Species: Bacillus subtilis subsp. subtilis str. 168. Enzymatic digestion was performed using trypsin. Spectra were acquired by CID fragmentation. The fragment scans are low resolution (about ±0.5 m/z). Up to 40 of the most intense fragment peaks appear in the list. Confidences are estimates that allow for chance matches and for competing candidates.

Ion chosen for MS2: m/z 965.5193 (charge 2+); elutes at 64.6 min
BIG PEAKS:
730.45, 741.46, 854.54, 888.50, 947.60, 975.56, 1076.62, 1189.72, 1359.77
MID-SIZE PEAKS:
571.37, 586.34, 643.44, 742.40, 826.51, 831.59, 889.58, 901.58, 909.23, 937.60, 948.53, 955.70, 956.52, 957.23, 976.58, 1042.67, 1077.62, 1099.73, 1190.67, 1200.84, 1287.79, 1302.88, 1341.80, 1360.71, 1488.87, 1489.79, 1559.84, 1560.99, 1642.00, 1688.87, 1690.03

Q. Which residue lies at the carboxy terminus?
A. Arginine, i.e. R.

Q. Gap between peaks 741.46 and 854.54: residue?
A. The interval measures 113.08 and matches leucine or isoleucine (L/I), residue mass 113.08.

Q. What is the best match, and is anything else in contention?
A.
- LKEAEGLLTSGTSGPSINR (confidence 0.99)

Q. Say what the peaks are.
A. 571.37 b5, 586.34 y5, 643.44 y6, 730.45 y7, 741.46 b7, 742.40 b7 isotope, 826.51 a8, 831.59 y8, 854.54 b8, 888.50 y9, 889.58 y9 isotope, 909.23 y18++, 937.60 b9-H2O, 955.70 b9, 975.56 y10, 976.58 y10 isotope, 1042.67 b10, 1076.62 y11, 1077.62 y11 isotope, 1099.73 b11, 1189.72 y12, 1190.67 y12 isotope, 1200.84 b12, 1287.79 b13, 1302.88 y13, 1341.80 y14-H2O, 1359.77 y14, 1360.71 y14 isotope, 1488.87 y15, 1489.79 y15 isotope, 1559.84 y16, 1560.99 y16 isotope, 1642.00 b17, 1688.87 y17, 1690.03 y17 isotope

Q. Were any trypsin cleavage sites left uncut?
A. 1, namely after K2.

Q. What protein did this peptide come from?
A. Probable 2-ketogluconate reductase (yvcT, O32264), residues 43 to 61.

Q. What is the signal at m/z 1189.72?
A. The peak at m/z 1189.72 is y12: the last 12 residues (LTSGTSGPSINR), charge 1+.